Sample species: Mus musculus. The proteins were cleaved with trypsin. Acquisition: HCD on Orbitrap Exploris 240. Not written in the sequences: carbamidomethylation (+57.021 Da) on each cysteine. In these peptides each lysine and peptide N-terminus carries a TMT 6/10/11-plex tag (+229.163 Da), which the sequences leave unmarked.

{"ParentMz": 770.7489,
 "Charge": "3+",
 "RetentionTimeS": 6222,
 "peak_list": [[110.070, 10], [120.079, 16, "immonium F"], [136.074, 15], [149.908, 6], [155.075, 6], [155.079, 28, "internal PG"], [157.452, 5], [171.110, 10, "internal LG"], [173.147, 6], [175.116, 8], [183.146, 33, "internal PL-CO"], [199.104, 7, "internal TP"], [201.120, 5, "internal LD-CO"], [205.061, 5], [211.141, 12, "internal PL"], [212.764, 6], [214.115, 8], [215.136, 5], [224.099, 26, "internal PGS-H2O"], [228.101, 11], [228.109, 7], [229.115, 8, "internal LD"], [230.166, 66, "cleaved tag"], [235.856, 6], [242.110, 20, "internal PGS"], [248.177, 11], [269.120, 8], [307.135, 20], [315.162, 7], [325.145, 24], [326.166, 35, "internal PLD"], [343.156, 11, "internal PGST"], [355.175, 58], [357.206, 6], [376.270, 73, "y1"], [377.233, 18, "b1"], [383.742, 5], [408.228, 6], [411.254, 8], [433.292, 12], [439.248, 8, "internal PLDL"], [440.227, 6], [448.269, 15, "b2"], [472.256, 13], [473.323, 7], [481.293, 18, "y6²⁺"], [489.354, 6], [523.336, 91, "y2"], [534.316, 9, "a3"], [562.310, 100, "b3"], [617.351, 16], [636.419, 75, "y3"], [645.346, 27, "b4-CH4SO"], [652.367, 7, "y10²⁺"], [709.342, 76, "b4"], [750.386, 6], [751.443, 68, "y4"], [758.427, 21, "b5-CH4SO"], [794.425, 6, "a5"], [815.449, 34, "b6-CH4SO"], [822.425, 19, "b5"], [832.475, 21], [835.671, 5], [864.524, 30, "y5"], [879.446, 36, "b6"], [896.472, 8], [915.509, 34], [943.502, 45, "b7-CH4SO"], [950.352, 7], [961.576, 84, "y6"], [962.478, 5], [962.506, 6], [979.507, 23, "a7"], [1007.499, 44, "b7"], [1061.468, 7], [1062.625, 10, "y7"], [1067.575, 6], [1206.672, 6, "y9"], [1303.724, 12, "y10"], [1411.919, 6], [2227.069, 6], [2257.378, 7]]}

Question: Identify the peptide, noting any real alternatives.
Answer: FANM[Oxidation]LGQPGSTPLDLFK
Certainty: confident, 99%